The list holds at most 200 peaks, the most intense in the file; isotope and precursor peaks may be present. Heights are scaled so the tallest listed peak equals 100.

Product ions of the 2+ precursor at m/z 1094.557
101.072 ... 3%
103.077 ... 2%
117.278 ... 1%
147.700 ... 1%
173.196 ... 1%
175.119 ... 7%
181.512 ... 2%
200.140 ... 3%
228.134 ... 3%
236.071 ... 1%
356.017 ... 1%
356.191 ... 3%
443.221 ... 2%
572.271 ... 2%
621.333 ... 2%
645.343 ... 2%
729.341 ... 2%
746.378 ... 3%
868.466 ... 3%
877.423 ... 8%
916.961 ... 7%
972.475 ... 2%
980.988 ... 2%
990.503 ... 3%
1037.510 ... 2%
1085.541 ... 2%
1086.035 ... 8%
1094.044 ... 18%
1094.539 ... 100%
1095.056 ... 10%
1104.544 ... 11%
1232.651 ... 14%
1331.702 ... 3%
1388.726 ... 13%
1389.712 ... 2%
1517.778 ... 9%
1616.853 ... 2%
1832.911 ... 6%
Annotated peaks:
  175.119 y1
  645.343 y5
  746.378 y6
  877.423 y7
  990.503 y8
  1104.544 y9
  1232.651 y10
  1331.702 y11
  1388.726 y12
  1517.778 y13
  1616.853 y14
  1832.911 y16
  916.961 y16++
  980.988 y17++
  228.134 b2
  356.191 b3
  443.221 b4
  572.271 b5
  729.341 y6-NH3
  972.475 y8-H2O
  200.140 a2
  1085.541 p-H2O++
  1086.035 p-NH3++
  101.072 imm(Q)
Rank 1: NLQSEVEGVKNIMTQNVER
Reliability: secure
Modifications: none
Calculated mass: 2187.0954 Da
Intensity explained: 45%
Bond coverage: 14 of 18
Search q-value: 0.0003
Neutral mass: 2187.099 Da
Residues whose order the peaks leave open: N1-L2, Q15-E18

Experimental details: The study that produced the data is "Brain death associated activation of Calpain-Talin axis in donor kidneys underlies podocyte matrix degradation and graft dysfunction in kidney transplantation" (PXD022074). Organism(s): Homo sapiens. Recorded for this sample: run type: fraction series; material: kidney cortex biopsy, pooled; fraction: gel slice 23. Cleaved with trypsin. Mass spectrometer used: Q Exactive HF.